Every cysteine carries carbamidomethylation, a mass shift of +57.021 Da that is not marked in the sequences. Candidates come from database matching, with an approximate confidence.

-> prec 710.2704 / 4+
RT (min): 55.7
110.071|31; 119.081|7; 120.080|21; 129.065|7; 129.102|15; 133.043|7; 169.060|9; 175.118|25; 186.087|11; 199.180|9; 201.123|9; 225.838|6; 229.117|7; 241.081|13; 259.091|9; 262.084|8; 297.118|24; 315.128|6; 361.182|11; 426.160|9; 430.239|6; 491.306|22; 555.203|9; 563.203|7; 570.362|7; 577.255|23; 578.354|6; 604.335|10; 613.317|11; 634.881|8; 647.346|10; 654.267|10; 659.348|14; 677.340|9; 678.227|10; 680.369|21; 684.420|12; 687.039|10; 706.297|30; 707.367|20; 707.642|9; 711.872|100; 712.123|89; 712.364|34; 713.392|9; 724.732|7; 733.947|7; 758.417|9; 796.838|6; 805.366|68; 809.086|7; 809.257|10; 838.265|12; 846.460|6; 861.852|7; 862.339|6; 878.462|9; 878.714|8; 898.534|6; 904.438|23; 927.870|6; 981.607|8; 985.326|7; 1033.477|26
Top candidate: TCIICGQPHHEEEMMFCDMCD[-18.0106]R
Probability correct: 35%
Competing matches: anything else (65%)
Peak labels: 110.071 -> H immonium | 120.080 -> F immonium | 133.043 -> C(cam) immonium | 175.118 -> y1 | 262.084 -> b2 | 563.203 -> y4 | 678.227 -> y5 | 809.257 -> y12-NH3++ | 838.265 -> y6 | 861.852 -> b14++ | 985.326 -> y7

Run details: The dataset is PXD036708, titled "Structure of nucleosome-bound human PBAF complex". Source species: Homo sapiens. PBAF (expressed in Expi293F cells) mixed 1:1 with acetylated nucleosome plus ADP-BeF3, cross-linked with DSS, acetone precipitated, reduced, alkylated, trypsin digested, C18 desalted; EASY-nLC, Q Exactive DDA, pLink2 analysis. Experimental condition: strain: Expi293F; material: purified recombinant PBAF complex bound to acetylated nucleosome; treatment: DSS cross-linking with ADP-BeF3. Peptides were produced with trypsin as the protease. Instrument: Q Exactive; fragmentation: HCD.